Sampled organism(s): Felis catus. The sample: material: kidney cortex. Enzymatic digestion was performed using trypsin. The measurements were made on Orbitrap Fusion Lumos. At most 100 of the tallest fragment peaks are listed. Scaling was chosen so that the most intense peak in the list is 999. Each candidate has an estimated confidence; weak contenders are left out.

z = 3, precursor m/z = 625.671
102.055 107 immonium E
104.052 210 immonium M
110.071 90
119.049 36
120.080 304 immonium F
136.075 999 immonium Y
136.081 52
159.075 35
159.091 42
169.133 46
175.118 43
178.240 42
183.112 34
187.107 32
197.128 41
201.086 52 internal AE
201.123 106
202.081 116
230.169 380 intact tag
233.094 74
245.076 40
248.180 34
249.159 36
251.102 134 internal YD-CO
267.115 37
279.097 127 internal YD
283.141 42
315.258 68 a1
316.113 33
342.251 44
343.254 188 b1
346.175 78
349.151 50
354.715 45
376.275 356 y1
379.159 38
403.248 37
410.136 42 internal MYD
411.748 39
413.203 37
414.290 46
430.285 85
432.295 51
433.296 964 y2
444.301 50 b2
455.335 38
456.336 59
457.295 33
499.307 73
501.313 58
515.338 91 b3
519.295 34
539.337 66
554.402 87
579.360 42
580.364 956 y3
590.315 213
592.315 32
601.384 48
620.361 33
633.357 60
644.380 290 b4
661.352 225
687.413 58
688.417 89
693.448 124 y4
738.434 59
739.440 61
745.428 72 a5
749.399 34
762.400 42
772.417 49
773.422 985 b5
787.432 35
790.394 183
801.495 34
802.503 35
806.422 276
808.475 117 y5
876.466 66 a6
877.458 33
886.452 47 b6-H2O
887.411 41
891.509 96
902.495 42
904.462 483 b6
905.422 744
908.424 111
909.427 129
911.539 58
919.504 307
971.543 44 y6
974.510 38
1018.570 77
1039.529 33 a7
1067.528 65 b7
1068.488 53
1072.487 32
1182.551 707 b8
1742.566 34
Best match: (+229.16)-ITAEEMYDIFGK(+229.16), probability 99%
Elemental formula: C80[13C]8H137N15[15N]2O25S; Calculated monoisotopic mass: 1873.9901 Da; Source protein: RRM domain-containing protein (SF3B6, A0ABI7WY59); Position in protein: 30-41